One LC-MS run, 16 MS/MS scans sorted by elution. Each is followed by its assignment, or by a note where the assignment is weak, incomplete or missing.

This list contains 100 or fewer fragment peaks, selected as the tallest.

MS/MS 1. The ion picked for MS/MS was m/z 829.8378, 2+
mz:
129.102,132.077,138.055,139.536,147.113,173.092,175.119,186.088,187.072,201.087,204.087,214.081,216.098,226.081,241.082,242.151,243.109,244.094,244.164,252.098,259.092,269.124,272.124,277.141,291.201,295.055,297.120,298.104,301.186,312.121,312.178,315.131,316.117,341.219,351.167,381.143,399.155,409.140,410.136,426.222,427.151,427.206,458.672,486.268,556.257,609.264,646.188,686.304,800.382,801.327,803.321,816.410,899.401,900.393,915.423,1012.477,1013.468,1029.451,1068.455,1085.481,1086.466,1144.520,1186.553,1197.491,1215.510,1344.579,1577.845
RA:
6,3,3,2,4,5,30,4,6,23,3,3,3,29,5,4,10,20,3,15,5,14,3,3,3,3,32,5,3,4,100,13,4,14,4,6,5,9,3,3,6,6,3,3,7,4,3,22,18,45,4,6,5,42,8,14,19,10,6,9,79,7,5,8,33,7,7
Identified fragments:
y1 +R: 175.119
y2 +H: 312.178
y3 +N[+0.9840]: 427.206
y6 +NME: 801.327
y7 +V: 900.393
y8 +E: 1029.451
y9 +G: 1086.466
y10 +E: 1215.510
b2 +EN: 244.094
b3 +A: 315.131
y9-H2O: 1068.455
y10-H2O: 1197.491
b2-H2O: 226.081
b3-H2O: 297.120
b3-NH3: 298.104
b4-NH3: 427.151
a2: 216.098
int(AE-CO): 173.092
int(NA): 186.088
int(EG): 187.072
int(AE): 201.087
int(EE-H2O): 241.082
int(EE): 259.092
int(EEG): 316.117
Top hit: ENAEEGEVNMEN[+0.9840]HR, 60%; ENAEEGEVN[+0.9840]MENHR, 40%
Same sequence; the site is what is uncertain.
Observed mass: 1657.661 Da

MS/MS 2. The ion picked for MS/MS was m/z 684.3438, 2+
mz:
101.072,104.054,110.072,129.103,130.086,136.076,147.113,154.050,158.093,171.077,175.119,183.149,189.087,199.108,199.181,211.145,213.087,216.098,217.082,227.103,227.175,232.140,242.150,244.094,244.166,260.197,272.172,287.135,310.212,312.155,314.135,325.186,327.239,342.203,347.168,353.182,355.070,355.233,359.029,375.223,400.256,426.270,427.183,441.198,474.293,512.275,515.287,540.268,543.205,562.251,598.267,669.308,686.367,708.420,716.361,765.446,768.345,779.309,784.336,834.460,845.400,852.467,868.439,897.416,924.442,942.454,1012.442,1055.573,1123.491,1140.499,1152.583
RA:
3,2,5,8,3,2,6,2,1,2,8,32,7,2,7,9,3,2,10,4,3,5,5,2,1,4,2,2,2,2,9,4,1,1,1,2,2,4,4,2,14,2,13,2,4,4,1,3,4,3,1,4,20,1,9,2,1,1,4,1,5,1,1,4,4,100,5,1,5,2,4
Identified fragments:
y1 +R: 175.119
y2 +G: 232.140
y3 +D: 347.168
y5 +NH: 598.267
y6 +A: 669.308
y7 +D: 784.336
y8 +L: 897.416
y9 +D: 1012.442
y10 +Q: 1140.499
b2 +LI: 227.175
b3 +Q: 355.233
y1-NH3: 158.093
y10-NH3: 1123.491
y10-NH3 2+: 562.251
a2: 199.181
a3: 327.239
Imm-Q: 101.072
Imm-H: 110.072
Top hit: LIQDLDANHDGR selected as M+1, 99%
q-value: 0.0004; Protein match: S100 calcium binding protein A16 (S100A16, A0AC11ANW8); Observed mass: 1366.673 Da (M+1 peak)

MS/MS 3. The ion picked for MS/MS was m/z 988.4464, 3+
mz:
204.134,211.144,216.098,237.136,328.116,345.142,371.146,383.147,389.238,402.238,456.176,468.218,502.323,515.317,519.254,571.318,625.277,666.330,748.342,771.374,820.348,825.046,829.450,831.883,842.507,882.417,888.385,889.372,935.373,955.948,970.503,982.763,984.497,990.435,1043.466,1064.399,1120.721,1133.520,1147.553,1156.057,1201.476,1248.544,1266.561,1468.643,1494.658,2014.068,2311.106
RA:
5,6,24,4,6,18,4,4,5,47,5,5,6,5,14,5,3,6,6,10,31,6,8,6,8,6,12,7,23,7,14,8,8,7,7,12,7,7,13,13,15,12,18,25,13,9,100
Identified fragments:
y5: 519.254
y8 +GED: 820.348
y9 +N[+0.9840]: 935.373
y10 +E: 1064.399
y11 +H: 1201.476
y14 +PAV: 1468.643
b7: 888.385
b11: 1266.561
b13 +VE: 1494.658
b15 2+ +PA: 831.883
y4-NH3 2+: 216.098
b11-H2O: 1248.544
b11-NH3 2+: 625.277
int(ASEG): 345.142
Top hit: FPDREENPGHSVEPAVHEN[+0.9840]GEDASEGR selected as M+1, 90%
Observed mass: 2962.317 Da (M+1 peak)

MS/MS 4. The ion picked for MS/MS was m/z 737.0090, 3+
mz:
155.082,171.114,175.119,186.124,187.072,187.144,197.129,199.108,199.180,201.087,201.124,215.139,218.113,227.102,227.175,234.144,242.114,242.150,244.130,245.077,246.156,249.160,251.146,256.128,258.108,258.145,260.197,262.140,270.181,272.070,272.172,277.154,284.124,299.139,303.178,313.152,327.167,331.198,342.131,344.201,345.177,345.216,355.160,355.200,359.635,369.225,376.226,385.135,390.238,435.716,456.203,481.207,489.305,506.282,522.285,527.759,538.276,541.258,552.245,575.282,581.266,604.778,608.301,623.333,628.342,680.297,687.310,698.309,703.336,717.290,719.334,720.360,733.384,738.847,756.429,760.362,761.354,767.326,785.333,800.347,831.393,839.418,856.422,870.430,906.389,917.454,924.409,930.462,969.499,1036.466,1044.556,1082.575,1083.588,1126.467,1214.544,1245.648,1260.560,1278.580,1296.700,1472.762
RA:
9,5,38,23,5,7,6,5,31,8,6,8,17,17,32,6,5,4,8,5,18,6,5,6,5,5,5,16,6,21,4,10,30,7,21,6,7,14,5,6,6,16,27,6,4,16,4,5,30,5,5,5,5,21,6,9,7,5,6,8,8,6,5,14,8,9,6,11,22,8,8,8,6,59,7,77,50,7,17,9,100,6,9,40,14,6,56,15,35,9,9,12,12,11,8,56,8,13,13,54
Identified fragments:
y1 +R: 175.119
y2 +A: 246.156
y5 +AEE: 575.282
y7 +GA: 703.336
y8 +G: 760.362
y9 +A: 831.393
y10 +V: 930.462
b2 +GP: 155.082
b4 +GT: 313.152
b8: 698.309
b10 +PE: 924.409
b14: 1278.580
b7-H2O: 552.245
b8-H2O: 680.297
b10-H2O: 906.389
b14-H2O: 1260.560
int(AVA): 242.150
int(PGT): 256.128
int(AGE): 258.108
int(EPG): 284.124
int(PGTA): 327.167
int(EQP): 355.160
Top hit: GPGTAGEQPEPGEAVAGGAAEEAR selected as M+1, 90%
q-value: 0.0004; Observed mass: 2208.005 Da (M+1 peak)

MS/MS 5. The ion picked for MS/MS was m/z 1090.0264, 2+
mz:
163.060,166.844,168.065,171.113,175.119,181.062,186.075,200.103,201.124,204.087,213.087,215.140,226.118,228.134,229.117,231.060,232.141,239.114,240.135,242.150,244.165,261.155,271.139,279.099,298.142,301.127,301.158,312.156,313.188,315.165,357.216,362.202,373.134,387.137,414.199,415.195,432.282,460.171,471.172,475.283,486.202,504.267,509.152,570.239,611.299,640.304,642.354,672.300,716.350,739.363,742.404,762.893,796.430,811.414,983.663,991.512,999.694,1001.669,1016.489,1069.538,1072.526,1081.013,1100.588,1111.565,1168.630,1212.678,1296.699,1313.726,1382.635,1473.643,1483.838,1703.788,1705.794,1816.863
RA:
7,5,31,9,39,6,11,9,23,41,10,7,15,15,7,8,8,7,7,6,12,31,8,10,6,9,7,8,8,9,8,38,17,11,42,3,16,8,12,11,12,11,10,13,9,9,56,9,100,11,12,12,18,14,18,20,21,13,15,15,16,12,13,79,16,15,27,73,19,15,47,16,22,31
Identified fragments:
y2 +NK: 261.155
y3 +T: 362.202
y4 +L: 475.283
y7 +PSH: 796.430
y10 +LFR: 1212.678
y11 +T: 1313.726
y13 +GI: 1483.838
b2 +YD: 279.099
b4 +DD: 509.152
b12: 1382.635
b15 +PSH: 1703.788
b16 +L: 1816.863
b18 2+ +TN: 1016.489
y11-NH3: 1296.699
precursor-NH3 2+: 1081.013
Top hit: YDDDGEGITLFRPSHLTNK selected as M+1, 99%
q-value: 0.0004; Observed mass: 2178.038 Da (M+1 peak)

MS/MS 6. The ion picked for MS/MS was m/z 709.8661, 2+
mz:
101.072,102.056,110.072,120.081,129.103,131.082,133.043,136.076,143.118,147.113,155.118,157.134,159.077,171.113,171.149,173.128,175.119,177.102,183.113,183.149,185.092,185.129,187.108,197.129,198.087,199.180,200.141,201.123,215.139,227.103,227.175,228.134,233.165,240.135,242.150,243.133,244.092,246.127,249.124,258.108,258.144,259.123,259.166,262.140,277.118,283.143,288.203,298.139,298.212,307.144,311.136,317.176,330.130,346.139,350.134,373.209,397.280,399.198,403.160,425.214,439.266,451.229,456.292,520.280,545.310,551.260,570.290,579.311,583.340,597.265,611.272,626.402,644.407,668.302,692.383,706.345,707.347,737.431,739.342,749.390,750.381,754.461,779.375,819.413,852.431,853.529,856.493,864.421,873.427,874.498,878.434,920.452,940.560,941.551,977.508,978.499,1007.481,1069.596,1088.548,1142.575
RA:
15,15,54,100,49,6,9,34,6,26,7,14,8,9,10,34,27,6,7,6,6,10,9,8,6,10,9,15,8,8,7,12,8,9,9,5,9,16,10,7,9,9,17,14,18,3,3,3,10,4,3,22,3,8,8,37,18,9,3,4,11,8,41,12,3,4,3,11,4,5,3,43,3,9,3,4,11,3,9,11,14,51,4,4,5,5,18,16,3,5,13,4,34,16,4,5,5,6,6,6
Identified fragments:
y1 +R: 175.119
y2 +L: 288.203
y4 +PA: 456.292
y6 +GL: 626.402
y7 +Q: 754.461
y8 +V: 853.529
y9 +S: 940.560
y10 +E: 1069.596
b3 +SDF: 350.134
y4-NH3: 439.266
y7-NH3: 737.431
Imm-Q: 101.072
Imm-E: 102.056
Imm-F: 120.081
Top hit: SDFESVQGLPALR, 99%
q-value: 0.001; Observed mass: 1417.718 Da; Cleavage: one end was not made by the enzyme

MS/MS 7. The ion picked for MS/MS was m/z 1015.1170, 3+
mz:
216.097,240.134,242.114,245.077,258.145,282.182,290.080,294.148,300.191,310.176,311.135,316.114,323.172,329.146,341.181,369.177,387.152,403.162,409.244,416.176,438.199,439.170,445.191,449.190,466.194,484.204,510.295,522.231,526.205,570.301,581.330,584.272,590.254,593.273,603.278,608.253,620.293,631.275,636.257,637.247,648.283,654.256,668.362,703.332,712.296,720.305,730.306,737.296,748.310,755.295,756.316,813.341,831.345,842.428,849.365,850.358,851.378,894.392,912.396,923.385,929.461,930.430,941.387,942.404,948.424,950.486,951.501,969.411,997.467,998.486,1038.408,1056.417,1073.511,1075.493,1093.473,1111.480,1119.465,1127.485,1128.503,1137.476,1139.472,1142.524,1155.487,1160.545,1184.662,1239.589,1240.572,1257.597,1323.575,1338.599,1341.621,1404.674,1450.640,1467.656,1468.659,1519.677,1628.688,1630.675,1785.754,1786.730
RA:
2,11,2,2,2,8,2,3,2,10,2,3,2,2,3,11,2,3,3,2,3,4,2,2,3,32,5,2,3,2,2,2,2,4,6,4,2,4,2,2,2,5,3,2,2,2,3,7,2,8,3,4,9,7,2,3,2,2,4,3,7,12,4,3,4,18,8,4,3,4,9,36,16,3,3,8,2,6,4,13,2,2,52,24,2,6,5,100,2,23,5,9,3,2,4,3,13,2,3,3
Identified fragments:
y2 +YK: 310.176
y3 +V: 409.244
y4 +T: 510.295
y5 +A: 581.330
y6 +S: 668.362
y8 +SS: 842.428
y9 +S: 929.461
y11 +GS: 1073.511
y12 +S: 1160.545
y13 +P: 1257.597
y14 +F: 1404.674
y15 +D: 1519.677
b3 +WDH: 439.170
b4 +S: 526.205
b7 +QTW: 941.387
b8 +D: 1056.417
b9 +V: 1155.487
b11 +PA: 1323.575
b15: 1785.754
y10-H2O: 998.486
y12-H2O: 1142.524
y13-H2O: 1239.589
y13-NH3: 1240.572
y13-H2O 2+: 620.293
y17-H2O 2+: 851.378
b5-H2O: 636.257
b6-H2O: 737.296
b7-H2O: 923.385
b8-H2O: 1038.408
b9-H2O: 1137.476
a9: 1127.485
int(SQ): 216.097
int(PAA): 240.134
int(PSG): 242.114
int(ED): 245.077
int(AED): 316.114
int(PSGS): 329.146
int(PAAE): 369.177
int(AAED): 387.152
int(TWD): 403.162
int(PSGSS): 416.176
int(PAAED): 484.204
int(PAAEDF): 631.275
Top hit: WDHSQTWDVPAAEDFPSGSSSSSATVYK selected as M+1, 99%
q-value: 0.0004; Observed mass: 3042.329 Da (M+1 peak)

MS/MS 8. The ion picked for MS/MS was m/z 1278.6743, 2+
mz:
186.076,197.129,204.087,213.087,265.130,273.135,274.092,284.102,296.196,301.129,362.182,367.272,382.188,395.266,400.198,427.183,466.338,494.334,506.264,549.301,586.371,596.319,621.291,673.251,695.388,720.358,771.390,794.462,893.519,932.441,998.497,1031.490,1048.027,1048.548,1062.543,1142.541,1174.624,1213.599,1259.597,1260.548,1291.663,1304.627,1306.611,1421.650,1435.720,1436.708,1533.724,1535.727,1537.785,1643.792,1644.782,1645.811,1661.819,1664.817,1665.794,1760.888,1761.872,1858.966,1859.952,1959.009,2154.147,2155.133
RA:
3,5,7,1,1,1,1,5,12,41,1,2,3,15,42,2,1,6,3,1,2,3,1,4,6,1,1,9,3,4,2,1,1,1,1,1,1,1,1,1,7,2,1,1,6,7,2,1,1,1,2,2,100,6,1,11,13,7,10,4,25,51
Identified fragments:
y5: 586.371
y11: 1291.663
y13 +GS: 1435.720
y15 +PE: 1661.819
y16 +V: 1760.888
y17 +V: 1859.952
y18 +V: 1959.009
y20 +PV: 2155.133
b2 +YH: 301.129
b3 +V: 400.198
b5 +PV: 596.319
b6 +V: 695.388
b7 +V: 794.462
b8 +V: 893.519
y15-H2O: 1643.792
y15-NH3: 1644.782
b3-H2O: 382.188
a2: 273.135
int(VP): 197.129
int(VPV): 296.196
int(VPVV): 395.266
int(PVVVV): 494.334
Top hit: YHVPVVVVPEGSPSYTQEQAVLR selected as M+2, 90%
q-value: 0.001; Observed mass: 2555.334 Da (M+2 peak)

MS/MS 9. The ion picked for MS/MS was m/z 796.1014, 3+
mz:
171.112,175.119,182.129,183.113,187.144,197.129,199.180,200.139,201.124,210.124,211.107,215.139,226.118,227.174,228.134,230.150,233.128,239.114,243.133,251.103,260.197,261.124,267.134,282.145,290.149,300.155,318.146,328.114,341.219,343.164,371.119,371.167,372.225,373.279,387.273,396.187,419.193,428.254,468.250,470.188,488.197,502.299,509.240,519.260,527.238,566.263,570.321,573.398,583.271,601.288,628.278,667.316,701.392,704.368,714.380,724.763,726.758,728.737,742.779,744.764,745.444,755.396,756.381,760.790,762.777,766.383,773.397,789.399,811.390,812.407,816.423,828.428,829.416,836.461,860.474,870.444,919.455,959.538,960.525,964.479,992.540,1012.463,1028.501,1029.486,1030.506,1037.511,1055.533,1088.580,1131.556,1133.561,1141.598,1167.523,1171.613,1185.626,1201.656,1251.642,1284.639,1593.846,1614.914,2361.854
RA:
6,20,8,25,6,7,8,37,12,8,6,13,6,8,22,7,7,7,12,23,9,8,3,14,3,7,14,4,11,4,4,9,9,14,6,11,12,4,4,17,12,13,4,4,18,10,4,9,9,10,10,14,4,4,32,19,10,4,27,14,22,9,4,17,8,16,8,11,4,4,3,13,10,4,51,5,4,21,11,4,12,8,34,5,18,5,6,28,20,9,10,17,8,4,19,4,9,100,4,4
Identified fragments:
y2 +IK: 260.197
y3 +I: 373.279
y3 2+: 187.144
y5 +TV: 573.398
y7 +GD: 745.444
y8 +N[+0.9840]: 860.474
y9 +V: 959.538
y10 +E: 1088.580
y11 +I: 1201.656
b2 +QV: 228.134
b7: 773.397
b8 +P: 870.444
b11 +TTI: 1185.626
b13 2+ +IE: 714.380
b2-H2O: 210.124
b2-NH3: 211.107
b3-NH3: 282.145
b4-NH3: 396.187
b6-NH3: 628.278
b7-H2O: 755.396
a2: 200.139
int(PTT): 300.155
Top hit: QVANMTKPTTIIEVN[+0.9840]GDTVIIK, 99%
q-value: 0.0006; Observed mass: 2385.282 Da

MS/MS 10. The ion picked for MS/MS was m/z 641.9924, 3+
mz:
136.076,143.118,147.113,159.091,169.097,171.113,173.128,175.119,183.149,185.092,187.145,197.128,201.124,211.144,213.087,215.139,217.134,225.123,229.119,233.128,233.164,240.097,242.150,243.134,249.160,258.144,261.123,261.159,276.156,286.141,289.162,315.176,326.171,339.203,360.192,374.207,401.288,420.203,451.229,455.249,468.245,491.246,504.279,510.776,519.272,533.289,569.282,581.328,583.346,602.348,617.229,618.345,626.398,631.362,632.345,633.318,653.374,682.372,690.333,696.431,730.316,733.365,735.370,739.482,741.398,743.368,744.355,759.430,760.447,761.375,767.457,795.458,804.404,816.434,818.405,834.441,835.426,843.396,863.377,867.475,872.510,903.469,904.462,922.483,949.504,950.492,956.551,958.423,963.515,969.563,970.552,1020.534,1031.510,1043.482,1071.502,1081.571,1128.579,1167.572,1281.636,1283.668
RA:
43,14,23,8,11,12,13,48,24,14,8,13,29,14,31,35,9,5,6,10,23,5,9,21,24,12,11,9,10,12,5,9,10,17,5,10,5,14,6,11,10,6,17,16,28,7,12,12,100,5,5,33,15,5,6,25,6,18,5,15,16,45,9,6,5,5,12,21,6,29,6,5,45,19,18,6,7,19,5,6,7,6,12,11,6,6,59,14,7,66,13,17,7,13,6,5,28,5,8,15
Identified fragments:
y1 +R: 175.119
y2 +N: 289.162
y3 +M: 420.203
y4 +V: 519.272
y5 +V: 618.345
y6 +D: 733.365
y7 +A: 804.404
y8 +V: 903.469
b3-H2O: 360.192
a2: 249.160
Imm-Y: 136.076
Top hit: LYTLQDGTQVADVVMNR selected as M+1, 90%; LTYLQDGTQVADVVMNR selected as M+1, 5%
These differ by one swap of neighbours.
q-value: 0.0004; Observed mass: 1922.955 Da (M+1 peak)

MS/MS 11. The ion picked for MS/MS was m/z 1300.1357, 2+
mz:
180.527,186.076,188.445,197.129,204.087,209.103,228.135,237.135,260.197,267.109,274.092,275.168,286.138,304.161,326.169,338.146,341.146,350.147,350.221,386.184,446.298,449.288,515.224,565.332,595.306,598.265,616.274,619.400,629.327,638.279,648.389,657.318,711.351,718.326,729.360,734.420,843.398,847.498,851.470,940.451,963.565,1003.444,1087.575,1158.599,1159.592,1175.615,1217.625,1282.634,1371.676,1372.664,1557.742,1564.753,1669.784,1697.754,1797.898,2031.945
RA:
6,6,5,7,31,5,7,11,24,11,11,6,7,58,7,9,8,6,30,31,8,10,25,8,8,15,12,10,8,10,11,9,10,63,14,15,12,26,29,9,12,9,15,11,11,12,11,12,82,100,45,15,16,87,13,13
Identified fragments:
y2 +LK: 260.197
y4 +SV: 446.298
y6 +TT: 648.389
y9 +TTL: 963.565
b3 +TFH: 386.184
b4 +E: 515.224
b5 +T: 616.274
b6 +L: 729.360
b7 +N: 843.398
b8 +C[+57.0215]: 1003.444
b5-H2O: 598.265
b6-H2O: 711.351
Top hit: TFHETLNC[+57.0215]C[+57.0215]GSNTLTTLTTSVLK selected as M+1, 90%
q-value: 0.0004; Observed mass: 2598.257 Da (M+1 peak)

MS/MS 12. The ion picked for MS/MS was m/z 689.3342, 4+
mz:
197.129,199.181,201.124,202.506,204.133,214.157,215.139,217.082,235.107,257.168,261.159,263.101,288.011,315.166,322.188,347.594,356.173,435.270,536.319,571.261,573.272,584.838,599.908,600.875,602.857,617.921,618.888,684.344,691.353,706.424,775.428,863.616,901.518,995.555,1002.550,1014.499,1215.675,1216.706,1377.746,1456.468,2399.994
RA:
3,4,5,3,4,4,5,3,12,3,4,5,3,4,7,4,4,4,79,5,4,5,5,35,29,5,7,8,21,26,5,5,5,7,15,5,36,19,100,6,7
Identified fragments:
y2 +FR: 322.188
y3 +L: 435.270
y4 +T: 536.319
y6 +GI: 706.424
b3 +FAH: 356.173
b5 +TN: 571.261
b6 +I: 684.344
Top hit: FAHTNIESLVNKYDDDGEGITLFR, 90%
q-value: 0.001; Observed mass: 2753.308 Da

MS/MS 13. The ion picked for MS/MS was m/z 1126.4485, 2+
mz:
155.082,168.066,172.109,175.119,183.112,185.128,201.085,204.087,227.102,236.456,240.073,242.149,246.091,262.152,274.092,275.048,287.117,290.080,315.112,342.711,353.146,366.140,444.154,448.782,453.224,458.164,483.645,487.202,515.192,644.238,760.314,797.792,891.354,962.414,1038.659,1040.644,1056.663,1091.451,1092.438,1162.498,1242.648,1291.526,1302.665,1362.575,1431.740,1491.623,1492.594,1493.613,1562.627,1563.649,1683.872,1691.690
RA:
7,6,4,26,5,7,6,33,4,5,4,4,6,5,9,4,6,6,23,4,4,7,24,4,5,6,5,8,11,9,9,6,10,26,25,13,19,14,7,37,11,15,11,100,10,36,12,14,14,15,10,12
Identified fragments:
y1 +R: 175.119
y3 +FM: 453.224
y5 +C[+57.0215]F: 760.314
y6 +M: 891.354
y7 +A: 962.414
y8 +E: 1091.451
y9 +A: 1162.498
y10 +E: 1291.526
y11 +A: 1362.575
y12 +E: 1491.623
y13 +A: 1562.627
y14 +E: 1691.690
b2 +MN: 246.091
int(PG): 155.082
int(EA): 201.085
int(C[+57.0215]E): 290.080
int(PGC[+57.0215]): 315.112
int(PGC[+57.0215]E): 444.154
int(PGC[+57.0215]EA): 515.192
int(PGC[+57.0215]EAE): 644.238
Top hit: MNPGC[+57.0215]EAEAEAEAMC[+57.0215]FFMR selected as M+1, 99%
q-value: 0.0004; Observed mass: 2250.882 Da (M+1 peak)

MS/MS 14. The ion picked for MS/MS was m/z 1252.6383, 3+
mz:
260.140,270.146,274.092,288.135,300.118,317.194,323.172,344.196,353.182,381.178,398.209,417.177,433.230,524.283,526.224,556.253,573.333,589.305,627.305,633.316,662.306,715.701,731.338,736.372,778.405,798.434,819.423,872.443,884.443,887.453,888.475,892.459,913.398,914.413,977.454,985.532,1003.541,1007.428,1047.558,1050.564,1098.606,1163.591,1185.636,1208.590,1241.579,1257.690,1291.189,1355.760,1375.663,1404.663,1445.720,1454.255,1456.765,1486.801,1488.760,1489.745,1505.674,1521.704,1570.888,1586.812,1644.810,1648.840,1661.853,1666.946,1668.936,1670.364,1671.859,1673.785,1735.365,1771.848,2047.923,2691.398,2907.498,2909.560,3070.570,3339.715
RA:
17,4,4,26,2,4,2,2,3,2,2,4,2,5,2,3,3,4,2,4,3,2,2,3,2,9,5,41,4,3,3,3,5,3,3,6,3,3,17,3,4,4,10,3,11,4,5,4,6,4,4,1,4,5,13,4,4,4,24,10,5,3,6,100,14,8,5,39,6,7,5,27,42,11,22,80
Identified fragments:
y3 +AAR: 317.194
y6 +SEE: 662.306
y8 +PL: 872.443
y9 +L: 985.532
y10 +L: 1098.606
y11 +S: 1185.636
y13 +GL: 1355.760
y16 +PLT: 1666.946
y26: 2907.498
y26 2+: 1454.255
y27 +Y: 3070.570
y30 +PAT: 3339.715
y30 2+: 1670.364
b2 +TW: 288.135
b3 +E: 417.177
y26-NH3 2+: 1445.720
y30-NH3 2+: 1661.853
a2: 260.140
int(PAT): 270.146
Top hit: TWEPATYSQLQQQC[+57.0215]RPDPLTGLSLLPLSEEAAR, 90%
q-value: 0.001; Observed mass: 3754.893 Da

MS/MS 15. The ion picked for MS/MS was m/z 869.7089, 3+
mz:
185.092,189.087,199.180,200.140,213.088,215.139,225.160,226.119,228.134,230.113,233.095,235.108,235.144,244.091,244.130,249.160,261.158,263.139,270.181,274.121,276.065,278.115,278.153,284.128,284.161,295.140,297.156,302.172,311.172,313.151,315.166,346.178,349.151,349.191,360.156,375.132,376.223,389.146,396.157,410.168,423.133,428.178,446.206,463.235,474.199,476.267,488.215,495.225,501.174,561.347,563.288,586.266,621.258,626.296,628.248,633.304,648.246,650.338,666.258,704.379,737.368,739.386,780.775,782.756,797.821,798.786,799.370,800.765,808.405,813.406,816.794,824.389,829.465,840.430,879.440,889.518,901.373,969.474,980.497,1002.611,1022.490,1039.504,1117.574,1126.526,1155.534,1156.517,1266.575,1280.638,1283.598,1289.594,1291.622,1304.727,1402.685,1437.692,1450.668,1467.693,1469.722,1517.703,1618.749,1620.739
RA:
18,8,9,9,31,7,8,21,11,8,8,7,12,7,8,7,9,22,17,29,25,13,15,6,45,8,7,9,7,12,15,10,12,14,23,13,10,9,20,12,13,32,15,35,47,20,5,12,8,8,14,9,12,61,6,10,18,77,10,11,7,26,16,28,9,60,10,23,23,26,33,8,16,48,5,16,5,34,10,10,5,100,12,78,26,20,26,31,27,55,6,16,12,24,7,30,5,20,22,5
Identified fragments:
y2 +MK: 278.153
y3 +A: 349.191
y4 +N: 463.235
y5 +Y: 626.296
y6 +L: 739.386
y7 +T: 840.430
y8 +E: 969.474
y10 +DA: 1155.534
y11 +Q: 1283.598
y13 +PS: 1467.693
b3 +GSV: 244.130
b6 +C[+57.0215]DF: 666.258
y4-NH3: 446.206
y9-H2O: 1022.490
y11-NH3: 1266.575
y11-H2O 2+: 633.304
y13-NH3: 1450.668
b3-H2O: 226.119
b5-H2O: 501.174
b6-H2O: 648.246
int(PSQ-H2O): 295.140
int(PSQ): 313.151
int(YNA): 349.151
int(DFP): 360.156
int(VC[+57.0215]D): 375.132
int(C[+57.0215]DF): 423.133
int(PSQD): 428.178
int(PDFN): 474.199
Top hit: GSVC[+57.0215]DFPDFNPSQDAETLYNAMK selected as M+1, 80%; GSVC[+57.0215]DFPDFN[+0.9840]PSQDAETLYNAMK, 15%
Deamidation and a 13C precursor both add about 1 Da.
Observed mass: 2606.105 Da (M+1 peak)

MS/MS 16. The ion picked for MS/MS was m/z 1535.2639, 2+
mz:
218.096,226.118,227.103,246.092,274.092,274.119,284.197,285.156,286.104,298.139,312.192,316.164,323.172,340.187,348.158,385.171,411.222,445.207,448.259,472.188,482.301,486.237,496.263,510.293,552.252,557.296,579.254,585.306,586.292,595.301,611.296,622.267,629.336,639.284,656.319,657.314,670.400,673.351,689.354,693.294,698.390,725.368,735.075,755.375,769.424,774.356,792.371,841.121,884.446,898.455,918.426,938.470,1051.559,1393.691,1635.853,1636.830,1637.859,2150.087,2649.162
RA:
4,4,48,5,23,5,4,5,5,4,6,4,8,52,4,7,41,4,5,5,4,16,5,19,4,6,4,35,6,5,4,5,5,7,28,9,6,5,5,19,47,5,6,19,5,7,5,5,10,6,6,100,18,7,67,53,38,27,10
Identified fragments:
y4: 448.259
y8: 938.470
y9 +L: 1051.559
y14: 1635.853
b2 +NM: 246.092
b4 +PE: 472.188
b6 +IA: 656.319
b7 +V: 755.375
b8 +Y: 918.426
b6-NH3: 639.284
a2: 218.096
int(IAV): 284.197
int(EAP): 298.139
int(LPT): 312.192
int(PPQ): 323.172
int(PEI): 340.187
int(AFE): 348.158
int(PEIA): 411.222
int(PAFE): 445.207
int(PPQY): 486.237
int(PEIAV): 510.293
int(PPQYV): 585.306
int(PTYEMA): 693.294
int(PPQYVL): 698.390
Top hit: NMPEIAVYPAFEAPPQYVLPTYEMAVK selected as M+1, 90%
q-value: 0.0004; Protein match: Lysosomal protein transmembrane 4 alpha (LAPTM4A, A0AC11C228); Observed mass: 3068.513 Da (M+1 peak)

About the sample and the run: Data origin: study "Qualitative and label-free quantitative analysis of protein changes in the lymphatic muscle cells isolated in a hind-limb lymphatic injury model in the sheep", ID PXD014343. The sample derives from Ovis aries. Experimental condition: material: primary lymphatic muscle cells (cultured); medium: DMEM high glucose with 10% fetal bovine serum; pooling: cells pooled from three sheep by leg of origin. The enzyme used for digestion was trypsin. Instrument = Q Exactive.